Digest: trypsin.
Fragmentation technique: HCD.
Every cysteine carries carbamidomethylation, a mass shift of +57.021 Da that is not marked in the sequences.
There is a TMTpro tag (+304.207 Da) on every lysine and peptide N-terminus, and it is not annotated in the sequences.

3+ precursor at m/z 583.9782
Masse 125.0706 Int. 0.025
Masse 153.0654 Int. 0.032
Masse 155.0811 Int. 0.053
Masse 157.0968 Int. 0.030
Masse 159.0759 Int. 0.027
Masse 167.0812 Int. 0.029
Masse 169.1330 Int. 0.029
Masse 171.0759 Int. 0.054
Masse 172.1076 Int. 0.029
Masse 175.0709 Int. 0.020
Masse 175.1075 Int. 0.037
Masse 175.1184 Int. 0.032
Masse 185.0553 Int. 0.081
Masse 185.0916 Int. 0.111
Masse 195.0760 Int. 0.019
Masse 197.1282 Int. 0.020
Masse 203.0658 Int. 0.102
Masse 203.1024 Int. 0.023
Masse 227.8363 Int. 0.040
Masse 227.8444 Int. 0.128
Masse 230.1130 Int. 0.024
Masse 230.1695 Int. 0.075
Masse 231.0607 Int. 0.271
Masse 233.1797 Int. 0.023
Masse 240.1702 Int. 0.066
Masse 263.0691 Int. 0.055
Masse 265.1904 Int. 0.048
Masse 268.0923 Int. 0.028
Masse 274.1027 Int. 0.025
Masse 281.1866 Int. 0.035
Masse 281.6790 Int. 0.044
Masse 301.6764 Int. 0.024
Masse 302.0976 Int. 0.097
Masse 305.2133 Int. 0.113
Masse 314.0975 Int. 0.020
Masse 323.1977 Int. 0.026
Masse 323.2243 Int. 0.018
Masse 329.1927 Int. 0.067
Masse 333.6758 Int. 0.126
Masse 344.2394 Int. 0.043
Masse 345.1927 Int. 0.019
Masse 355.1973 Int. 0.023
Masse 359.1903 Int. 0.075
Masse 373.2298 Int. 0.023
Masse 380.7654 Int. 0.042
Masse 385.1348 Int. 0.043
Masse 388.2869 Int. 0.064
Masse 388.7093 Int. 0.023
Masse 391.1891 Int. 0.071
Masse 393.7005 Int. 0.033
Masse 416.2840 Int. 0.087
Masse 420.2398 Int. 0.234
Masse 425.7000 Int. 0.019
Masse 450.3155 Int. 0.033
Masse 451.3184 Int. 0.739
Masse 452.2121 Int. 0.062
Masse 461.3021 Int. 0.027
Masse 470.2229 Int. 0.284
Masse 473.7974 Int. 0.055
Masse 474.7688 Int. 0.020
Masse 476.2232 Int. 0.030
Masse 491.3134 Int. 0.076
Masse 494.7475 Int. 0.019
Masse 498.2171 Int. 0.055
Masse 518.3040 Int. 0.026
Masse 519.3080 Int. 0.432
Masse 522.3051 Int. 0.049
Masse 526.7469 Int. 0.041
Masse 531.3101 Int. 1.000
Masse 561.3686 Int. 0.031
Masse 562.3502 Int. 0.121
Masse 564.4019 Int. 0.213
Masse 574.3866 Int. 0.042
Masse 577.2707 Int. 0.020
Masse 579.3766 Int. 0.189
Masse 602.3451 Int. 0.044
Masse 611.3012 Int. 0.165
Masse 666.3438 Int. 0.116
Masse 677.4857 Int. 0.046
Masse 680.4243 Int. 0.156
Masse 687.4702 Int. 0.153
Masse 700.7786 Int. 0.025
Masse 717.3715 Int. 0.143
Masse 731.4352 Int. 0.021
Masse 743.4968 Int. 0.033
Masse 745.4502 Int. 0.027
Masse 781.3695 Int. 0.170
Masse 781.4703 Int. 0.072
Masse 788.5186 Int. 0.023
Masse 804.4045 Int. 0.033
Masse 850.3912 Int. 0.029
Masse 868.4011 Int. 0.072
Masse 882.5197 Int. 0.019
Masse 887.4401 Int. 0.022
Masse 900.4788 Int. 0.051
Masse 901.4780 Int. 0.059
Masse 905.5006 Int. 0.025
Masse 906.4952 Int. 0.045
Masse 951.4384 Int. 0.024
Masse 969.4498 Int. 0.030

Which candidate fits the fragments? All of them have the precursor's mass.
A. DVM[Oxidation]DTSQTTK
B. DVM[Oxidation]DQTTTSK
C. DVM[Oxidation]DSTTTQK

C
The counts of b and y ions that match are 7 for A, 5 for B and 11 for C.

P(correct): 99%
Assignments: {"451.3184": "y1", "579.3766": "y2", "680.4243": "y3", "781.4703": "y4", "882.5197": "y5", "420.2398": "b1", "519.3080": "b2", "666.3438": "b3", "781.3695": "b4", "868.4011": "b5", "969.4498": "b6", "561.3686": "y2-H2O", "562.3502": "y2-NH3", "281.6790": "y2-NH3^2+", "602.3451": "b3-CH4SO", "717.3715": "b4-CH4SO", "804.4045": "b5-CH4SO", "850.3912": "b5-H2O", "951.4384": "b6-H2O", "491.3134": "a2", "305.2133": "cleaved tag"}